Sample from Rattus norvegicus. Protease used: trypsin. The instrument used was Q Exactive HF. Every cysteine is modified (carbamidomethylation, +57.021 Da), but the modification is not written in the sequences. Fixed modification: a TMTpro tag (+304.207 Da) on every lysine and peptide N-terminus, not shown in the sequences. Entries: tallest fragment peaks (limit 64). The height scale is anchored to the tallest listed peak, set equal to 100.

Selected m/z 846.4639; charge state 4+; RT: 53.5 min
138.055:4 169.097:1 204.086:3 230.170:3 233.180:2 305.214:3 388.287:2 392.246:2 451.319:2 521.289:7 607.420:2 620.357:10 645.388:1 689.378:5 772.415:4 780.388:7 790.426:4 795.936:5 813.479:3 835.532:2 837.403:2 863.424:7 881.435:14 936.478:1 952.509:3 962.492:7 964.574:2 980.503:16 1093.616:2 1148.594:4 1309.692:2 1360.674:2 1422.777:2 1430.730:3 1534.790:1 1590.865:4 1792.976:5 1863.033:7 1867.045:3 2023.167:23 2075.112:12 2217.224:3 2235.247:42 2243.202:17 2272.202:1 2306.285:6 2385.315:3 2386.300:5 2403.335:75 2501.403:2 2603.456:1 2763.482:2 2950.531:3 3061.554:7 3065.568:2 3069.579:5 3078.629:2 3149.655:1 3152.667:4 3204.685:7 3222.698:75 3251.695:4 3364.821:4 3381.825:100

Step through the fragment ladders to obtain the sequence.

For precursor m/z 846.4639 and charge 4+: neutral mass 3381.826 Da.

We read the y series from the C-terminus, starting from water plus a proton (19.018):
y1 451.319: +432.301 = K(+304.21)
y2 607.420: +156.101 = R
y4 835.532: +228.112 = maybe D + L/I, or E + V, or M + P; order not shown
y5 964.574: +129.042 = E
y6 1093.616: +129.042 = E
y8 1309.692: +216.076 = maybe D + T, or E + S; order not shown
y9 1422.777: +113.085 = L/I
y11 1590.865: +168.088 = maybe A + P; order not shown
y12 2023.167: +432.302 = K(+304.21)
y14 2235.247: +212.080 = maybe D + P; order not shown
y15 2306.285: +71.038 = A
y16 2403.335: +97.050 = P
y18 2603.456: +200.121 = maybe L/I + S, or T + V; order not shown
y19 2763.482: +160.026 = C(+57.02)
Delta (MH+ - last y): 619.35 = an open gap

Stepping through the b ions from the N-terminus, beginning from a proton (1.007):
b1 392.246: +391.239 = S with the terminal +304.21
b2 521.289: +129.043 = E
b3 620.357: +99.068 = V
b4 780.388: +160.031 = C(+57.02)
b5 881.435: +101.047 = T
b6 980.503: +99.068 = V
b8 1148.594: +168.091 = maybe A + P; order not shown
b10 1360.674: +212.080 = maybe D + P; order not shown
b11 1792.976: +432.302 = K(+304.21)

These singly charged ions give only part of the sequence: SEVCTVPA{212.080}K{168.088}L{216.076}EE{228.112}RK. Leu and Ile weigh the same, so both are written L.

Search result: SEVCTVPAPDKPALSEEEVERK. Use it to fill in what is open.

212.080 Da is PD, whose residues add up to 212.080.
168.088 Da is PA, whose residues add up to 168.090.
216.076 Da is SE, whose residues add up to 216.075.
228.112 Da is VE, whose residues add up to 228.111.
Whole peptide: calculated 3381.827 Da, measured 3381.826.

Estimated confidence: very strong
Peaks accounted for: int(PA) (169.10), cleaved tag (305.21), b1 (392.25), y1 (451.32), b2 (521.29), y2 (607.42), b3 (620.36), int(PDK) (645.39), b4 (780.39), y11^2 (795.94), int(PAPDK) (813.48), y4 (835.53), b5-H2O (863.42), b5 (881.44), a6 (952.51), b6-H2O (962.49), y5 (964.57), b6 (980.50), y6 (1093.62), b8 (1148.59), y8 (1309.69), b10 (1360.67), y9 (1422.78), y11 (1590.87), b11 (1792.98), y12 (2023.17), y14-H2O (2217.22), y14 (2235.25), b16-H2O (2272.20), y15 (2306.29), y16-H2O (2385.32), y16-NH3 (2386.30), y16 (2403.34), y18 (2603.46), y19 (2763.48)